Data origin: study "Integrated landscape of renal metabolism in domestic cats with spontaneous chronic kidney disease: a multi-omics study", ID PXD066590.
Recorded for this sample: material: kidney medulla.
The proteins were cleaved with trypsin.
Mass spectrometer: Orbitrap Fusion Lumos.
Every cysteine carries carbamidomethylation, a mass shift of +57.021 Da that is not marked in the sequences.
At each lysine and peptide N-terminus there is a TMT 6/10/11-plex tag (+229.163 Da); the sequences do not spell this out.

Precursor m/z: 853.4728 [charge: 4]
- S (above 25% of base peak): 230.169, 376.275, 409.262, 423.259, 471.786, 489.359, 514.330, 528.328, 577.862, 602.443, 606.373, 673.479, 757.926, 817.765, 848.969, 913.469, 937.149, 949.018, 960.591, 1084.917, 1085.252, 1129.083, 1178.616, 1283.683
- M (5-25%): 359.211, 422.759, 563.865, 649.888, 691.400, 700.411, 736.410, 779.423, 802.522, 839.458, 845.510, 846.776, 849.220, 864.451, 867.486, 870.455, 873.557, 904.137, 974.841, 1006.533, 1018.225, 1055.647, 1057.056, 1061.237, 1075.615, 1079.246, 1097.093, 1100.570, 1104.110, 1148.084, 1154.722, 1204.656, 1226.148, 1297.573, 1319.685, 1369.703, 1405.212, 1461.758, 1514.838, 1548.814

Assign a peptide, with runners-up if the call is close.
* EKEPIVGSTDYGKDEDSAEALLK (prob. 99%)

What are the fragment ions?
| m/z | ion |
|---|---|
| 230.17 | whole tag |
| 359.21 | b1 |
| 376.28 | y1 |
| 423.26 | b3^2 |
| 471.79 | b4^2 |
| 489.36 | y2 |
| 528.33 | b5^2 |
| 577.86 | b6^2 |
| 602.44 | y3 |
| 606.37 | b7^2 |
| 649.89 | b8^2 |
| 673.48 | y4 |
| 691.40 | b9-H2O^2 |
| 700.41 | b9^2 |
| 736.41 | b14^3 |
| 757.93 | b10^2 |
| 779.42 | b15^3 |
| 802.52 | y5 |
| 817.77 | b16^3 |
| 839.46 | b11^2 |
| 845.51 | b3 |
| 846.78 | b17^3 |
| 848.97 | parent-H2O^4 |
| 849.22 | parent-NH3^4 |
| 867.49 | y12^2 |
| 870.46 | b18^3 |
| 873.56 | y6 |
| 913.47 | b19^3 |
| 937.15 | b20^3 |
| 949.02 | y13^2 |
| 960.59 | y7 |
| 974.84 | b21^3 |
| 1006.53 | y14^2 |
| 1018.23 | y22^3 |
| 1055.65 | b5 |
| 1057.06 | y15^2 |
| 1075.62 | y8 |
| 1100.57 | y16^2 |
| 1104.11 | b14^2 |
| 1129.08 | y17^2 |
| 1154.72 | b6 |
| 1178.62 | y18^2 |
| 1204.66 | y9 |
| 1226.15 | b16^2 |
| 1283.68 | y20^2 |
| 1319.69 | y10 |
| 1369.70 | b19^2 |
| 1405.21 | b20^2 |
| 1461.76 | b21^2 |
| 1514.84 | b10 |